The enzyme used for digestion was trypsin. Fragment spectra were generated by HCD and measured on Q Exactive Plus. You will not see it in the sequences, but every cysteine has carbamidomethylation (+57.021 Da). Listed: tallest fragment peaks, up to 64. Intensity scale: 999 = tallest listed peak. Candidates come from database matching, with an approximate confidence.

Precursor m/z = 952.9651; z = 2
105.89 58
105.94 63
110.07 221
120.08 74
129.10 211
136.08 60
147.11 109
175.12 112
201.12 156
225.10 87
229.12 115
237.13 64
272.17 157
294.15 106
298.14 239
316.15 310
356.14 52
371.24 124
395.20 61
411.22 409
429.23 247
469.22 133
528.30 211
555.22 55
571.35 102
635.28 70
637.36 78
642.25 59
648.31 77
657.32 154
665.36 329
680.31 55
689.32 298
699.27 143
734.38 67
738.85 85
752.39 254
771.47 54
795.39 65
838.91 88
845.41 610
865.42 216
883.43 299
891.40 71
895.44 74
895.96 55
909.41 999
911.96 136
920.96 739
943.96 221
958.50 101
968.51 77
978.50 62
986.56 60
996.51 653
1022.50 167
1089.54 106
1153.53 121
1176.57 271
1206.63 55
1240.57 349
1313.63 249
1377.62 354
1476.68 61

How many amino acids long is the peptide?
A total of 17 residues.

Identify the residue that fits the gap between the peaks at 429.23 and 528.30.
A residue mass of 99.07, that of valine (V), matches the observed gap of 99.07.

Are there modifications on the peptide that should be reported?
Yes, the peptide bears oxidation on M16.

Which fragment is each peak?
y_1 147.11 | y_2 294.15 | y_3 395.20 | y_4 555.22 | y_5 642.25 | y_6 699.27 | y_8 909.41 | y_9 1022.50 | y_10 1153.53 | y_11 1240.57 | y_12 1377.62 | y_12^2 689.32 | y_13 1476.68 | y_13^2 738.85 | y_14^2 795.39 | y_15^2 838.91 | y_16^2 895.44 | b_2 229.12 | b_3 316.15 | b_4 429.23 | b_5 528.30 | b_6 665.36 | b_7 752.39 | b_8 883.43 | b_9 996.51 | y_1-H2O 129.10 | y_6-CH4SO 635.28 | y_8-CH4SO 845.41 | y_8-H2O 891.40 | y_9-CH4SO 958.50 | y_10-CH4SO 1089.54 | y_11-CH4SO 1176.57 | y_12-CH4SO 1313.63 | y_12-CH4SO^2 657.32 | y_12-H2O^2 680.31 | b_3-H2O 298.14 | b_4-H2O 411.22 | b_7-H2O 734.38 | b_8-H2O 865.42 | b_9-H2O 978.50 | a_2 201.12 | a_6 637.36 | a_9 968.51 | precursor-CH4SO^2 920.96 | precursor-H2O^2 943.96 | internal HS 225.10 | internal VH 237.13 | internal HSM 356.14 | internal HSMI 469.22 | imm. H 110.07

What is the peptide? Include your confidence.
1) DLSLVHSMIPLGSCTM[Oxidation]K (prob. 99%)

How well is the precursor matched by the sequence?
Theory gives m/z 952.9676; the error is then -2.6 ppm.

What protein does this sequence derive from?
Glycine cleavage system P protein (AXG93_1062s1130, A0A176W5Y8), residues 571 to 587.